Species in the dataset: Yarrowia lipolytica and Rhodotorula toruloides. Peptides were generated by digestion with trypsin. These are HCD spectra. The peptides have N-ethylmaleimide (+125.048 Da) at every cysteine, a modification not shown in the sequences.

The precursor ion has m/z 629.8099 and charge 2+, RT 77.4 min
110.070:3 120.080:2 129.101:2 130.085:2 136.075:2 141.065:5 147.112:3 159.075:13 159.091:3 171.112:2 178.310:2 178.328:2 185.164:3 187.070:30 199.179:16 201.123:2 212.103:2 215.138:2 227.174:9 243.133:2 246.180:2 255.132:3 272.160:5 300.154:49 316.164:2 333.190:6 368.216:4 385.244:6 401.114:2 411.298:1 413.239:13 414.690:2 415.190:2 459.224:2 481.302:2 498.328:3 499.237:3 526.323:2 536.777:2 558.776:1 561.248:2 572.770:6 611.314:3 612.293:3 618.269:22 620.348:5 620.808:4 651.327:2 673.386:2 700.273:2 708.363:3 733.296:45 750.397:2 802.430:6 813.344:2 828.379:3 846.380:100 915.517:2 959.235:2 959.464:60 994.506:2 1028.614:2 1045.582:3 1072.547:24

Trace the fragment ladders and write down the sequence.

The precursor at m/z 629.8099 with charge 2+ has a neutral mass of 1257.605 Da.

y fragments, read from the C-terminus, starting with one water and one proton (19.018):
y1 147.112: +128.094 = K
y2 333.190: +186.078 = W
y3 561.248: +228.058 = C(+125.05)
y4 618.269: +57.021 = G
y5 733.296: +115.027 = D
y6 846.380: +113.084 = L/I
y7 959.464: +113.084 = L/I
y8 1072.547: +113.083 = L/I
From the final y ion to the full peptide (MH+): 186.07 = perhaps W, or A + D, or E + G (order unknown)

We read the b series from the N-terminus, starting from a proton (1.007):
b ion 187.070: +186.063 = perhaps W, or A + D, or E + G (order unknown)
b ion 300.154: +113.084 = L/I
b ion 413.239: +113.085 = L/I
b ion 526.323: +113.084 = L/I

Together the steps give [gap 186.063]LLLDGCWK, with each open stretch written as its mass. L is written for L/I.

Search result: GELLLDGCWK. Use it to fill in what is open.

GE accounts for the 186.063 gap (calc. 186.064).
The peptide's calculated mass is 1257.606 Da.

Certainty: 0.99
Fragment annotation: 129.101 (y_1-H2O), 130.085 (y_1-NH3), 147.112 (y_1), 159.075 (a_2), 159.091 (imm(W)), 187.070 (b_2), 199.179 (int. LL-CO), 215.138 (int. EL-CO), 227.174 (int. LL), 243.133 (int. EL), 272.160 (a_3), 300.154 (b_3), 316.164 (y_2-NH3), 333.190 (y_2), 385.244 (a_4), 401.114 (int. DGC), 413.239 (b_4), 414.690 (y_6-H2O(2+)), 415.190 (y_6-H2O(2+) iso1), 498.328 (a_5), 526.323 (b_5), 536.777 (y_8(2+)), 561.248 (y_3), 618.269 (y_4), 620.808 (precursor-H2O(2+)), 733.296 (y_5), 846.380 (y_6), 959.464 (y_7), 1072.547 (y_8)